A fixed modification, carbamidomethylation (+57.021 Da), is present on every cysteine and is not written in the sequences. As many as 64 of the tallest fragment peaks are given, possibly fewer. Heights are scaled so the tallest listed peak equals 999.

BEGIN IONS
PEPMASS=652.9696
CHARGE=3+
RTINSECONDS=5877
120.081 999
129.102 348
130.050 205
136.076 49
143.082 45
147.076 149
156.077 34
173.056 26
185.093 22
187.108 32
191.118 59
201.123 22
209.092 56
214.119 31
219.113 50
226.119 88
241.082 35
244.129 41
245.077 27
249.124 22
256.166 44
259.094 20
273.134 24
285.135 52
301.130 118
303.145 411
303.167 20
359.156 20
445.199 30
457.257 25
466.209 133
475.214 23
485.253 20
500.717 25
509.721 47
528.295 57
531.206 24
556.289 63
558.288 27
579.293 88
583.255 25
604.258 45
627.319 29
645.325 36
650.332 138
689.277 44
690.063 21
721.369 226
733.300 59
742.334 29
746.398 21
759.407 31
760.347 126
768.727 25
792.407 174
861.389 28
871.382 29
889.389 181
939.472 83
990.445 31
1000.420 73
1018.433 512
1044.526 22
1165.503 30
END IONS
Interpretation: DGLKGSSDEEFAAALYHF
Conf.: 99%
Modifications: none
Molecular formula: C88H125N21O30
Theoretical neutral mass: 1955.8901 Da
Backbone bonds with an ion: 12 of 17
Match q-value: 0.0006
Neutral mass: 1955.887 Da
Residues whose order the peaks leave open: D1-G2, L3-S6, H17-F18
Fragment ions: y2 (303.15); y3 (466.21); y4 (579.29); y5 (650.33); y6 (721.37); y7 (792.41); y8 (939.47); b2 (173.06); b6 (558.29); b7 (645.33); b8 (760.35); b9 (889.39); b9^2 (445.20); b10 (1018.43); b10^2 (509.72); b11 (1165.50); b11^2 (583.26); y2-18 (285.14); b8-18 (742.33); b9-18 (871.38); b10-18 (1000.42); b10-18^2 (500.72); a9 (861.39); internal AA (143.08); internal FA-28 (191.12); internal AAA (214.12); internal FA (219.11); internal EE-18 (241.08); internal DE (245.08); internal AAL (256.17); internal EE (259.09); internal YH-28 (273.13); internal YH (301.13); internal ALYH (485.25); immonium F (120.08); immonium Y (136.08)

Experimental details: Proteins were digested with Asp-N. Fragmentation by HCD; spectra measured on Orbitrap Exploris 480.